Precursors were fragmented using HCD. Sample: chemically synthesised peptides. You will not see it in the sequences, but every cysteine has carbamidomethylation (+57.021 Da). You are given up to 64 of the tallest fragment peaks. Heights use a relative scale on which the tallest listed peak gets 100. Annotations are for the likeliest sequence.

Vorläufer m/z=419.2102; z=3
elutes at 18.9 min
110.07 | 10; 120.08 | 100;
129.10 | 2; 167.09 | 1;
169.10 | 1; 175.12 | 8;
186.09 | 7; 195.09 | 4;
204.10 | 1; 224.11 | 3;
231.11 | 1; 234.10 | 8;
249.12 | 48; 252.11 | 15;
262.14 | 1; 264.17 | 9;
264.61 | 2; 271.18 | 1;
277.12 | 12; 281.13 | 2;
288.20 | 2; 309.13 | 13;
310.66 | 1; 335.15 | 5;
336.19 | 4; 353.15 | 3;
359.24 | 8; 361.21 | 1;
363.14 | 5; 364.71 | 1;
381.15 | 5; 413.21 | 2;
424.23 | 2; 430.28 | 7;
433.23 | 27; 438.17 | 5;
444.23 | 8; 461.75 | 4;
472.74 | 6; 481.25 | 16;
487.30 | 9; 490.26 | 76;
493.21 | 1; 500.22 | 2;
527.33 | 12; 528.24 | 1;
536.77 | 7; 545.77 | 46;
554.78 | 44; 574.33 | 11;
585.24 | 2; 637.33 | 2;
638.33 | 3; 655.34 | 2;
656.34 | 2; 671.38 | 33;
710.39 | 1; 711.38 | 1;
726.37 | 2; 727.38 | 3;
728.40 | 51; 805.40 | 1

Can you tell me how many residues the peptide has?
Length: 13 residues.

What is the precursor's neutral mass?
Applying (m/z − 1.00728) × 3 yields 1254.609 Da.

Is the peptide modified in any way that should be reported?
The answer is no.

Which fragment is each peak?
175.12: y1
288.20: y2
359.24: y3
430.28: y4
487.30: y5
574.33: y6
671.38: y7
336.19: y7++
728.40: y8
364.71: y8++
433.23: y9++
461.75: y10++
490.26: y11++
554.78: y12++
277.12: b2
264.61: b5++
585.24: b6
271.18: y2-NH3
710.39: y8-H2O
711.38: y8-NH3
424.23: y9-H2O++
481.25: y11-H2O++
545.77: y12-H2O++
249.12: a2
413.21: precursor-H2O+++
167.09: internal GH-CO
195.09: internal GH
252.11: internal GGH
309.13: internal GGHG
381.15: internal EGGH
110.07: immonium H
120.08: immonium F

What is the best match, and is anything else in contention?
FEGGHGPSGAAIR
Confidence: 99%